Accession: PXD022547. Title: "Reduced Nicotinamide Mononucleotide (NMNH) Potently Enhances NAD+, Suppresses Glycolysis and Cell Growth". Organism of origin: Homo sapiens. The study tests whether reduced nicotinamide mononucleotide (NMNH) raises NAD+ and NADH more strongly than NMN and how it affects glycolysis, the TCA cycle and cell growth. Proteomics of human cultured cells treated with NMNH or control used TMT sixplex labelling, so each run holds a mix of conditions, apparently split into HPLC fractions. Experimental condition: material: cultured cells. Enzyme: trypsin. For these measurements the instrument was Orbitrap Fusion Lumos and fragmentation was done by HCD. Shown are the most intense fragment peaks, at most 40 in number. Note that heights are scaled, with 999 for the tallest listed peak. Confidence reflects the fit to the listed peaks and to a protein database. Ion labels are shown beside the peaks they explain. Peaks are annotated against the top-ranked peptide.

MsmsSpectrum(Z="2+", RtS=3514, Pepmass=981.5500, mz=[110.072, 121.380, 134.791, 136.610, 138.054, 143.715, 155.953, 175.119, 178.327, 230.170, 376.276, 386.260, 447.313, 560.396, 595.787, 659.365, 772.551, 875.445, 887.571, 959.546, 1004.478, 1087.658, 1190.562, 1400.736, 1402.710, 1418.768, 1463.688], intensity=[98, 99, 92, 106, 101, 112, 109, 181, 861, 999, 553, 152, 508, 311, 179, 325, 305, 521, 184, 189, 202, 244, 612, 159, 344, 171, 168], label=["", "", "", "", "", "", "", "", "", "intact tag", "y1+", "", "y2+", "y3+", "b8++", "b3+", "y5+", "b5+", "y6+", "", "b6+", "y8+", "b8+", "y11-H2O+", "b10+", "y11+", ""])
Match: WK[+229.1629]DTDEADLVLAK[+229.1629]
Confidence in the match: 0.98
Mods: a TMT 6/10/11-plex tag on K2 and a TMT 6/10/11-plex tag on K13
Elemental formula: C83[13C]8H146N18[15N]2O27
Theoretical neutral mass: 1961.0875 Da
Share of listed intensity explained: 71%
Backbone bonds with an ion: 9 of 12
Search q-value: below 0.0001
Protein match: Chromobox protein homolog 5 (CBX5, P45973)
Residues: 142-154
Residues whose order the peaks leave open: W1-K2, T4-D5, L9-V10